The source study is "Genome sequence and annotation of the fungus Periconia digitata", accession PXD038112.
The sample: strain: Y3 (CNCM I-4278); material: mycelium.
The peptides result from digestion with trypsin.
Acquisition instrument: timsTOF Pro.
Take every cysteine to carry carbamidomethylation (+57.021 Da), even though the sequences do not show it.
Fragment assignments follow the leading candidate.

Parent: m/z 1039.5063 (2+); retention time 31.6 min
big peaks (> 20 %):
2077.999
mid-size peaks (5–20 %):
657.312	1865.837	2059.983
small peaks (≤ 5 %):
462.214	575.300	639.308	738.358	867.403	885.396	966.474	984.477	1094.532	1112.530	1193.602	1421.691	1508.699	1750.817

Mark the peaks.
462.214 y4, 575.300 y5 +L, 738.358 y6 +Y, 867.403 y7 +E, 966.474 y8 +V, 1094.532 y9 +Q, 1193.602 y10 +V, 1421.691 y12 +PM, 1508.699 y13 +S, 1750.817 y16 +QGG, 1865.837 y17 +D, 657.312 b7, 885.396 b9 +PM, 984.477 b10 +V, 1112.530 b11 +Q, 639.308 b7-18, 2077.999 p

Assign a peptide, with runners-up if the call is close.
  VIDQGGSPMVQVEYLGEEK [high, 99%]

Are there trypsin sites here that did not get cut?
No missed cleavages.